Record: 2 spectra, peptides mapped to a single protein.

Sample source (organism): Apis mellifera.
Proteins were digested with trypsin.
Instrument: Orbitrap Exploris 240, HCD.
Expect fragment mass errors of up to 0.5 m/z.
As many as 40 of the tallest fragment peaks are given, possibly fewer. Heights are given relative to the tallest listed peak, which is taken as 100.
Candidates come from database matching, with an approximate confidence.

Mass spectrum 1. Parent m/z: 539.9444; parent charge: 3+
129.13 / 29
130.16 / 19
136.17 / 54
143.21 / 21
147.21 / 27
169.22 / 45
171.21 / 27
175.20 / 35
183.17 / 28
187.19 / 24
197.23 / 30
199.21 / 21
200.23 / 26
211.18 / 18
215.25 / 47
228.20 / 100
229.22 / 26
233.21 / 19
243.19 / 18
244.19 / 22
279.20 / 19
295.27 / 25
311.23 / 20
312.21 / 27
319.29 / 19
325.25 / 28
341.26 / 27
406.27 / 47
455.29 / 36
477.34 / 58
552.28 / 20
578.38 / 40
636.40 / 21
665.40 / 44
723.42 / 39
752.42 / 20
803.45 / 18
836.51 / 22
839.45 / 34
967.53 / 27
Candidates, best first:
  LNINPVQSSSTASSGR (very strong)
Fragment assignments: 171.21 b3++, 175.20 y1+, 200.23 a2+, 211.18 b2-NH3+, 228.20 b2+, 319.29 y3+, 341.26 b3+, 406.27 y4+, 455.29 b4+, 477.34 y5+, 552.28 b5+, 578.38 y6+, 665.40 y7+, 752.42 y8+, 839.45 y9+, 967.53 y10+

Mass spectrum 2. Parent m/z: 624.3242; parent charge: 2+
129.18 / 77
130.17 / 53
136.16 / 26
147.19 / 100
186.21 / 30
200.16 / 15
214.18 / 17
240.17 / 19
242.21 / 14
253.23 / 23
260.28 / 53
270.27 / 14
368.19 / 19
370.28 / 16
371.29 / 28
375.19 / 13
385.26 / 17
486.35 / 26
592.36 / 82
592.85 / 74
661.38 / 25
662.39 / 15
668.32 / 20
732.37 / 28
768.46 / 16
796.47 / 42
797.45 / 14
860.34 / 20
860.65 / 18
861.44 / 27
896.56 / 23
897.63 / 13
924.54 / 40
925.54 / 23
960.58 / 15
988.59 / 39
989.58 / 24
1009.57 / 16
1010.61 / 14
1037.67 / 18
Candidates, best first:
  IRDEM(+15.99)AQQLK (very strong)
Fragment assignments: 129.18 y1-H2O+, 147.19 y1+, 242.21 y2-H2O+ or a2+, 253.23 b2-NH3+, 260.28 y2+, 270.27 b2+, 368.19 b3-NH3+, 370.28 y3-H2O+, 371.29 y3-NH3+, 385.26 b3+, 486.35 a4+, 661.38 b5+, 732.37 b6+, 860.34 b7+, 960.58 y8-H2O+ or a8+, 988.59 b8+, 989.58 b8+ isotope

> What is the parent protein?
Lamin-C isoform X1 (LOC413222, A0A7M7IPV2).

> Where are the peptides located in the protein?
IRDEMAQQLK (362-371), LNINPVQSSSTASSGR (401-416).

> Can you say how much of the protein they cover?
26 of its 633 residues (4%).